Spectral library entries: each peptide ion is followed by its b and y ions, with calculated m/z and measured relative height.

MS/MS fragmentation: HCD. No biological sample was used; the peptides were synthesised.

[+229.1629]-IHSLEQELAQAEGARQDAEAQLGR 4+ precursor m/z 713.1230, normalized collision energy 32
(175.119,2.00) "y(1)"
(232.140,1.00) "y(2)"
(240.660,4.00) "b(2)^2+"
(284.176,15.00) "b(3)^2+"
(340.718,9.00) "b(4)^2+"
(343.254,4.00) "b(1)"
(345.224,1.00) "y(3)"
(405.240,26.00) "b(5)^2+"
(469.269,45.00) "b(6)^2+"
(473.283,1.00) "y(4)"
(480.313,10.00) "b(2)"
(533.790,100.00) "b(7)^2+"
(544.320,6.00) "y(5)"
(567.345,13.00) "b(3)"
(572.297,2.00) "y(10)^2+"
(590.332,26.00) "b(8)^2+"
(607.815,1.00) "y(11)^2+"
(625.851,9.00) "b(9)^2+"
(636.326,18.99) "y(12)^2+"
(673.363,1.00) "y(6)"
(680.429,13.00) "b(4)"
(689.880,4.00) "b(10)^2+"
(700.847,22.00) "y(13)^2+"
(725.399,2.00) "b(11)^2+"
(736.366,42.99) "y(14)^2+"
(744.400,7.00) "y(7)"
(800.395,50.98) "y(15)^2+"
(809.472,16.00) "b(5)"
(835.914,75.00) "y(16)^2+"
(836.413,64.99) "y(23)^3+"
(892.456,37.01) "y(17)^2+"
(937.530,3.00) "b(6)"
(956.977,18.99) "y(18)^2+"
(1021.006,12.00) "y(19)^2+"
(1066.573,5.00) "b(7)"
(1085.528,6.00) "y(20)^2+"
(1179.657,1.00) "b(8)"
(1250.694,1.00) "b(9)"

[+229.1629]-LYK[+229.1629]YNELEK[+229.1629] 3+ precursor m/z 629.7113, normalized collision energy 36
(343.254,60.99) "b(1)"
(376.276,77.98) "y(1)"
(432.291,41.99) "b(3)^2+"
(505.318,50.00) "y(2)"
(506.318,34.01) "b(2)"
(513.823,18.99) "b(4)^2+"
(570.845,38.99) "b(5)^2+"
(618.402,66.02) "y(3)"
(635.366,100.00) "b(6)^2+"
(691.408,29.00) "y(7)^2+"
(691.908,52.98) "b(7)^2+"
(747.445,29.00) "y(4)"
(756.429,38.99) "b(8)^2+"
(772.940,91.99) "y(8)^2+"
(861.488,43.99) "y(5)"
(863.576,7.00) "b(3)"
(1024.551,37.99) "y(6)"
(1140.682,9.00) "b(5)"
(1269.724,10.00) "b(6)"
(1382.808,9.00) "b(7)"

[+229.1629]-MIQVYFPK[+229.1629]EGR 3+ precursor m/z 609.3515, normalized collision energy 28
(175.119,12.36) "y(1)"
(232.140,83.15) "y(2)"
(361.211,17.98) "b(1)"
(408.250,25.85) "y(5)^2+"
(474.295,16.86) "b(2)"
(481.785,13.49) "y(6)^2+"
(563.316,11.24) "y(7)^2+"
(602.353,29.22) "b(3)"
(612.851,10.11) "y(8)^2+"
(676.880,22.47) "y(9)^2+"
(701.422,48.32) "b(4)"
(733.436,46.07) "b(8)^2+"
(797.957,100.00) "b(9)^2+"
(815.494,25.85) "y(5)"
(826.468,23.60) "b(10)^2+"
(864.485,25.85) "b(5)"
(962.562,7.87) "y(6)"
(1011.553,10.11) "b(6)"
(1125.625,7.87) "y(7)"